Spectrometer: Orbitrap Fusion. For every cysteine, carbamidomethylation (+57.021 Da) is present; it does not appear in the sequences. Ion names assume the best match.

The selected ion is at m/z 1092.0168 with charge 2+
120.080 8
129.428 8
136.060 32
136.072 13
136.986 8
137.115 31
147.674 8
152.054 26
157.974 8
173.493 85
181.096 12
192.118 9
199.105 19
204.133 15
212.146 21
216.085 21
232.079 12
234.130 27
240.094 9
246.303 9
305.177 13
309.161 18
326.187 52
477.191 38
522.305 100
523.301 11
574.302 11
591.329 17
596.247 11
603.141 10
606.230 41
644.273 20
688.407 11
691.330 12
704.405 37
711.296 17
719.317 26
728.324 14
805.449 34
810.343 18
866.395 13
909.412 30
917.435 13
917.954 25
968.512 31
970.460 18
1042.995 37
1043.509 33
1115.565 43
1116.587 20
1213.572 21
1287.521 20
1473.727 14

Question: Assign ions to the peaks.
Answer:
ion	m/z
y2	212.146
y3	326.187
y5	522.305
y10	1213.572
y15++	917.954
b6	728.324
b8	970.460
b11++	691.330
y1-H2O	137.115
y3-NH3	309.161
y6-H3PO4	591.329
y7-H3PO4	704.405
y8-H3PO4	805.449
y9-H3PO4	968.512
y10-H3PO4	1115.565
y12-H2O++	719.317
y15-NH3++	909.412
y16-H3PO4++	917.435
b2-H2O	234.130
b6-NH3	711.296
p-H3PO4++	1042.995
int. PT-H2O	181.096
int. PT	199.105
int. PTYD	477.191
int. PTYDE	606.230
imm F	120.080
imm Y	136.072
y5 isotope	523.301
p-H3PO4++ isotope	1043.509
y10-H3PO4 isotope	1116.587

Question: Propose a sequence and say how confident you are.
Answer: DK(+8)PTYDEIFYTLS(ph)PVNGK(+8) - 0.99

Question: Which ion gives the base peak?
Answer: The peak at m/z 522.305 comes from y5, that is, the last 5 residues (PVNGK), charge 1+.

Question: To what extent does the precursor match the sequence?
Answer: Referenced to the computed m/z of 1092.0176, the error is -0.7 ppm.

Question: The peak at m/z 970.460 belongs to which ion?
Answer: The peak at m/z 970.460 belongs to b8, i.e. the first 8 residues (DKPTYDEI), charge 1+.

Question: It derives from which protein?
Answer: EH domain-containing protein 1 (EHD1, Q9H4M9), residues 444 to 461.